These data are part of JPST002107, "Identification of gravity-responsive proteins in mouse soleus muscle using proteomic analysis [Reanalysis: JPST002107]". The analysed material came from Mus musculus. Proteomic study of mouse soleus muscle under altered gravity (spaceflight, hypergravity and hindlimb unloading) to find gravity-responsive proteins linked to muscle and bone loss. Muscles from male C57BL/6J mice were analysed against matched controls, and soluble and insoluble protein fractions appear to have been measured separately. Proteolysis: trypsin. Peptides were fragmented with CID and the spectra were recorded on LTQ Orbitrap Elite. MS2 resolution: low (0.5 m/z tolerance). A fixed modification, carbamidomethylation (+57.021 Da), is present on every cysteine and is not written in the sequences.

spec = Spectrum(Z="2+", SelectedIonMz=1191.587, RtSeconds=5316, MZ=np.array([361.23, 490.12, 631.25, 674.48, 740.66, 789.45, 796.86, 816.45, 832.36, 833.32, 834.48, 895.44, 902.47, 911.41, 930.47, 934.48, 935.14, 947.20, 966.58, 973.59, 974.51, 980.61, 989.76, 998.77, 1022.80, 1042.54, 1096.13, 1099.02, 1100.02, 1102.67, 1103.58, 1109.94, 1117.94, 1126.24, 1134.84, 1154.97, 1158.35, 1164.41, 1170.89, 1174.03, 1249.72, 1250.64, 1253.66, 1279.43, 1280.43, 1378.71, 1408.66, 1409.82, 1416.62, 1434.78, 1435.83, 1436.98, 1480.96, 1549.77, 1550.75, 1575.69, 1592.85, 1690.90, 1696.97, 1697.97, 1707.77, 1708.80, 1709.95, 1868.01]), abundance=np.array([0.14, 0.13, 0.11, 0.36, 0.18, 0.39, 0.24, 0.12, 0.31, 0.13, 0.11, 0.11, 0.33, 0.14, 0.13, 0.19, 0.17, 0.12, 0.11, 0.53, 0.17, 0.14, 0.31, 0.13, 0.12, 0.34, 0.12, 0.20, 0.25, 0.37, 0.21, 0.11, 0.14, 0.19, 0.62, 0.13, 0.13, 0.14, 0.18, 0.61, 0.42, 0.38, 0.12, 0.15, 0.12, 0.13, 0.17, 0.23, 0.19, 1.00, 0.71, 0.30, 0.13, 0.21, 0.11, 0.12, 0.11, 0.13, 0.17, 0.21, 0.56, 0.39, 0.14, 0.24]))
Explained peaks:
mz,ion
361.23,y3
674.48,y6
789.45,y7
816.45,b8-NH3
902.47,y8
930.47,b9-H2O
934.48,y17++
947.20,b18++
973.59,y9
974.51,y9 isotope
998.77,y18++
1099.02,y20++
1102.67,y10
1103.58,y10 isotope
1134.84,y21++
1249.72,y11
1250.64,y11 isotope
1434.78,y13
1435.83,y13 isotope
1549.77,y14
1550.75,y14 isotope
1575.69,b15-H2O
1696.97,y15
1697.97,y15 isotope
1868.01,y17
Top hit: [Carbamyl]-AANSQGNFDGKFEALDLAELTK
Probability: 0.70
Next best: something else, 0.30